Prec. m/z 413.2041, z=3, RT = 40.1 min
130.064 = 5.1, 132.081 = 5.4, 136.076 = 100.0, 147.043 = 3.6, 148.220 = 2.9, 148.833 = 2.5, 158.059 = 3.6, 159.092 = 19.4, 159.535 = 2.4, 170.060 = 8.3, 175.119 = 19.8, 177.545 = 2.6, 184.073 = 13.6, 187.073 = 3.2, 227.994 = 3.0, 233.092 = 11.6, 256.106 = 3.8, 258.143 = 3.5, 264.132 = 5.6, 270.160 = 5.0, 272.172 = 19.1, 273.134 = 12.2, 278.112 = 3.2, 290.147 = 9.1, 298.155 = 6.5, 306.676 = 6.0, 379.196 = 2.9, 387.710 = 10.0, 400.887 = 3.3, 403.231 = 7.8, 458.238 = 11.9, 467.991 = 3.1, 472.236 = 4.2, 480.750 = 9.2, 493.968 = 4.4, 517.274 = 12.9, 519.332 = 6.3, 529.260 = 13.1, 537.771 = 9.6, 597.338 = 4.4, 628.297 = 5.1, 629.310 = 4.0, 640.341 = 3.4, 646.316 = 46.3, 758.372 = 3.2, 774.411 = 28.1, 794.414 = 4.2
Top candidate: YNWKENLDR
Posterior probability: 0.99
Next best: none in contention
Monoisotopic mass: 1236.5887 Da; Mass error: +1.4 ppm; Intensity explained: 63%; Protein: Prothrombin (F2, P00735); Position in protein: 456-464; Observed mass: 1236.590 Da
Matched peaks: Y immonium at 136.076, y5 at 646.316, y6 at 774.411, y1 at 175.119, W immonium at 159.092, y8-NH3++ at 529.260, y4 at 517.274, y6++ at 387.710, y8++ at 537.771, y7++ at 480.750, y2 at 290.147, y3 at 403.231, y7-NH3++ at 472.236, int KE at 258.143, b2 at 278.112, y6-NH3++ at 379.196

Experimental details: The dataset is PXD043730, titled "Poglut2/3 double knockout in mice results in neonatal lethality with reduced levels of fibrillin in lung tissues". Sample: Mus musculus. The enzyme used for digestion was trypsin. Instrument: Q Exactive (fragmentation by HCD).